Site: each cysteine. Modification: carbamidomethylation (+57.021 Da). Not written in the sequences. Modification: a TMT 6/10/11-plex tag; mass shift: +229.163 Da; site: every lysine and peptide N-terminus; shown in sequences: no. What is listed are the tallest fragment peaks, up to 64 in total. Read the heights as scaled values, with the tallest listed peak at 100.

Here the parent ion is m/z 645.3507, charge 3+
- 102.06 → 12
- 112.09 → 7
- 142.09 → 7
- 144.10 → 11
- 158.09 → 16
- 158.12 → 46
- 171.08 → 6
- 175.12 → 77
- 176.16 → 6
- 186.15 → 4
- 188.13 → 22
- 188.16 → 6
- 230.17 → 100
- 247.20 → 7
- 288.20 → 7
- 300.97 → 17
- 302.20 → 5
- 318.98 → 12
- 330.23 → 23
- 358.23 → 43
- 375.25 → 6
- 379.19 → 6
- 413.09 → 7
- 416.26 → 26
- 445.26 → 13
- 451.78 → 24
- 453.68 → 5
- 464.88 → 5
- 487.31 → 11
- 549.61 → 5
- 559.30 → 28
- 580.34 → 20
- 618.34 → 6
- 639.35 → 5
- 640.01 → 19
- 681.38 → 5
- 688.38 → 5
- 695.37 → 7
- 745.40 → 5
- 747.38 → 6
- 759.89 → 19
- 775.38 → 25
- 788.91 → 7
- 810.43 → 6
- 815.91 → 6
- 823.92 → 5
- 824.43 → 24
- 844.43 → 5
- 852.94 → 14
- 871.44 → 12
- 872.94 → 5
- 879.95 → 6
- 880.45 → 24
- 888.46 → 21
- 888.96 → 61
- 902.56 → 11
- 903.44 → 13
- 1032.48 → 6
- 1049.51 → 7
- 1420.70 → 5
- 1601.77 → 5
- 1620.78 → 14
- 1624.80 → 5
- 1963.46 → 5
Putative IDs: {"QSNSEQEKEQLR": "99%"}
Mass error: +1.7 ppm
Explained intensity: 54%
Bonds covered: 10 of 11
Species: Mus musculus
Observed mass: 1933.030 Da
Peak labels:
whole tag 230.17
y1 175.12
b1 358.23
b3 559.30
y3 416.26
b5 775.38
y5^2+ 451.78
a1 330.23
y7^2+ 580.34
b9^2+ 759.89
y1-17 158.09
b6 903.44
b2 445.26
imm(E) 102.06
int. EK 487.31
y5 902.56
b8^2+ 695.37
y11^2+ 788.91
y2 288.20
imm(R-17) 112.09
b7 1032.48
a5 747.38
b10^2+ 823.92
y9^2+ 688.38
p-18^3+ 639.35
y10^2+ 745.40

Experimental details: Species sampled: Mus musculus. Conditions of this sample: strain: C57BL/6 background; material: tibialis anterior muscle; health: mixed: healthy and Duchenne muscular dystrophy models; time: 80 weeks of age; multiplexed genotypes: wild type, mdx, mdx52 (3 mice each); fraction: IEF fraction 71. Proteolytic enzyme: trypsin. MS2 spectra: HCD, acquired on Q Exactive.